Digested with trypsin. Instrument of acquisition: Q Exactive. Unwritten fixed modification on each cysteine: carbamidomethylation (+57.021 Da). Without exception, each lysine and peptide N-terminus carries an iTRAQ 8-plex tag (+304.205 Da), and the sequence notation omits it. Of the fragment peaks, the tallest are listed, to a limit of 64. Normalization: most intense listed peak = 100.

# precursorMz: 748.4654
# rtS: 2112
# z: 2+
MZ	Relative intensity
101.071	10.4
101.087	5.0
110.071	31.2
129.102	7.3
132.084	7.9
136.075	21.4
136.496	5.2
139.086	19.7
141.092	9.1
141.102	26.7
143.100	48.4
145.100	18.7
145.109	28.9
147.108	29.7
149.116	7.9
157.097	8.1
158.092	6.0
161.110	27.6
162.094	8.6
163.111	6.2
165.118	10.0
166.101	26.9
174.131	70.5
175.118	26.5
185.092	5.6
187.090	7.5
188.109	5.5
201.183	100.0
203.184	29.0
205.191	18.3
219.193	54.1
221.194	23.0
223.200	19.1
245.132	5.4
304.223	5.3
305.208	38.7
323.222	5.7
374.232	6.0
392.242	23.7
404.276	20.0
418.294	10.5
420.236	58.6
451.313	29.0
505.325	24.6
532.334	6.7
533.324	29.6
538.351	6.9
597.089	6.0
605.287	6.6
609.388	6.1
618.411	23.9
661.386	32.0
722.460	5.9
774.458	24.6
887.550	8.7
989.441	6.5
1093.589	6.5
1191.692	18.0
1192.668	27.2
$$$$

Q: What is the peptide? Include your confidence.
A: DLQLLASK
Est. probability: 99%

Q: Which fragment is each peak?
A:
mz,ion
420.236,b1
661.386,b3
533.324,b2
451.313,y1
774.458,b4
505.325,a2
392.242,a1
101.071,immonium Q
887.550,b5
538.351,y2
609.388,y3
722.460,y4

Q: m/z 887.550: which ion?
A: Peak m/z 887.550 -> b5: the first 5 residues (DLQLL), charge 1+.